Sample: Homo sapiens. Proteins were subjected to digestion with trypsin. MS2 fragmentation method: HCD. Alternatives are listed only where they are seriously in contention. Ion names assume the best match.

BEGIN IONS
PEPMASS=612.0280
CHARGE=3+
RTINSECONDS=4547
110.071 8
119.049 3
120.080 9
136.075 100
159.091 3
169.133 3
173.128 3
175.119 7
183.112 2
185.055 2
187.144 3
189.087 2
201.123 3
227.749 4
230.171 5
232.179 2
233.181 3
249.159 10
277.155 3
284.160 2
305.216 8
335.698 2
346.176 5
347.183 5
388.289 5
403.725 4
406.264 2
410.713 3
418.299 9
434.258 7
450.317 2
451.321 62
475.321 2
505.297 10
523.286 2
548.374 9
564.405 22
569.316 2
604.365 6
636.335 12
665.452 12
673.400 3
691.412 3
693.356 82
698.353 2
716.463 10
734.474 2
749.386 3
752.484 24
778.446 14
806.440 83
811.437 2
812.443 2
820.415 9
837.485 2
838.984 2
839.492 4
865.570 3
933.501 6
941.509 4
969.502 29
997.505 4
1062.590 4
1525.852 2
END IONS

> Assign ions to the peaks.
y1 +K(tmtpro)	451.32
y2 +L	564.41
y3 +T	665.45
y4 +S	752.48
y5 +I	865.57
b1 +(tmtpro)-E	434.26
b2 +A	505.30
b3 +M	636.34
b4 +G	693.36
b5 +I	806.44
b6 +Y	969.50
y4-H2O	734.47
a1	406.26
a5	778.45
a6	941.51
int(IS-CO)	173.13
int(IS-H2O)	183.11
int(ST)	189.09
int(IS)	201.12
int(IY-CO)	249.16
int(IY)	277.16
immonium Y	136.08
tag ion	305.22

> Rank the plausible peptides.
(tmtpro)-EAMGIYISTLK(tmtpro) [very high]

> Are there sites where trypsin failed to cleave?
No, none.

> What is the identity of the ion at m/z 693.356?
Identity of m/z 693.356: b4 - the first 4 residues (EAMG), charge 1+.

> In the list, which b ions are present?
b1, b2, b3, b4, b5 and b6.